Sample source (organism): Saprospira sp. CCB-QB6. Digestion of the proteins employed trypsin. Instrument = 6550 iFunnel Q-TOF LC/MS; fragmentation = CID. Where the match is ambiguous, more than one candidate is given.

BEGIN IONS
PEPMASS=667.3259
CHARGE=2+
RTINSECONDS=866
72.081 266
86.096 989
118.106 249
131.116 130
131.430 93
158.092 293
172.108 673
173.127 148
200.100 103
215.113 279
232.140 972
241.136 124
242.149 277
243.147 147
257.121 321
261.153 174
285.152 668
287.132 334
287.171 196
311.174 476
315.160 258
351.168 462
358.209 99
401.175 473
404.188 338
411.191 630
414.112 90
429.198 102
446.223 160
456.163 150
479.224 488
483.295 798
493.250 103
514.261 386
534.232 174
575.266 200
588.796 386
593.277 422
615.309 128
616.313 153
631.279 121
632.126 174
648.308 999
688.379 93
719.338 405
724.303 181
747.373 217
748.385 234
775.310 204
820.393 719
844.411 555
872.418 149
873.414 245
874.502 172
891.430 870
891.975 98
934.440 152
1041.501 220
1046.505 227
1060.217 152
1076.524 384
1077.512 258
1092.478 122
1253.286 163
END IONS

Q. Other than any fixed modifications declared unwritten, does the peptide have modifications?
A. No, nothing to report.

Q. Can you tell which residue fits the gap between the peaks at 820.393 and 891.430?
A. Gap of 71.037 observed, consistent with residue mass 71.037 for alanine (A).

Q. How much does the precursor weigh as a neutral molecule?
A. The expression (m/z − 1.00728) × 2 evaluates to 1332.637 Da.

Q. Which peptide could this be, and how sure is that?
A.
1. GTVGQATAPFDGGR | 95%

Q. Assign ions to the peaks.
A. Imm-V at 72.081, y(1)-NH3 at 158.092, y(2)-NH3 at 215.113, y(2) at 232.140, y(7)-H2O^2 at 351.168, y(4) at 404.188, y(9)^2 at 446.223, b(6) at 514.261, y(5)-NH3 at 534.232, b(7) at 615.309, y(6)-NH3 at 631.279, y(6) at 648.308, y(8) at 820.393, y(9)-H2O at 873.414, y(9) at 891.430

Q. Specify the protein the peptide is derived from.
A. MAM domain-containing protein (SGRA_0782, H6L1Y3, Saprospira grandis), residues 215 to 228.

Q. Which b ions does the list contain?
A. b6 and b7.